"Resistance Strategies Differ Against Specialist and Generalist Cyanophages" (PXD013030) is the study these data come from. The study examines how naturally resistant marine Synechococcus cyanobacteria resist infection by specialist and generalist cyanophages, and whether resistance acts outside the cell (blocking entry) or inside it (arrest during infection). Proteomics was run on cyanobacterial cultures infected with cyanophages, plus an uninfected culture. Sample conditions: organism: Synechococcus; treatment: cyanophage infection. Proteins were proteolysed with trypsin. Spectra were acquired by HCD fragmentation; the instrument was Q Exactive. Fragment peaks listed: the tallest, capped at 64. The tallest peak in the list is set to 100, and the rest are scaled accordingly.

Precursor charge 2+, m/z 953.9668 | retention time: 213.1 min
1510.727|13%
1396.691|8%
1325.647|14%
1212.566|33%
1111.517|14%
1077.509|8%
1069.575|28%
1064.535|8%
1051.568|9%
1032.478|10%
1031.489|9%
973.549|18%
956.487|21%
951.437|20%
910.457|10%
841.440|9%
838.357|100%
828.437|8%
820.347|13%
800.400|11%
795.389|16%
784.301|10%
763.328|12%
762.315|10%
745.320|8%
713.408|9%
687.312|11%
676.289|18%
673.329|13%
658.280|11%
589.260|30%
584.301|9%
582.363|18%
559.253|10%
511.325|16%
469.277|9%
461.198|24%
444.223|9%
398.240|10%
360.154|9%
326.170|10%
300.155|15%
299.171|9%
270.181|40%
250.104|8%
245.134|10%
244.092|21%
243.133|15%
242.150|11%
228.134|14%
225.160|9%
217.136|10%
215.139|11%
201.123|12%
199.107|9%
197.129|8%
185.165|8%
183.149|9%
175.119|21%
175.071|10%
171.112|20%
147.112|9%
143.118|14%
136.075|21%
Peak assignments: 250.104 (y3 +SSG), 838.357 (y8), 951.437 (y9 +L), 171.112 (b2 +GL), 270.181 (b3 +V), 511.325 (b6 +LGA), 582.363 (b7 +A), 713.408 (b8 +M), 828.437 (b9 +D), 956.487 (b10 +Q), 1069.575 (b11 +L), 360.154 (y4-H2O), 820.347 (y8-H2O), 1051.568 (b11-H2O), 143.118 (a2), 242.150 (int(LGA)), 589.260 (int(PTFDQ)), 676.289 (int(PTFDQS))
Top candidate: GLVLGAAMDQLPTFDQSSG 99%
Elemental formula: C82H131N21O29S
Cleavages seen: 9 of 18
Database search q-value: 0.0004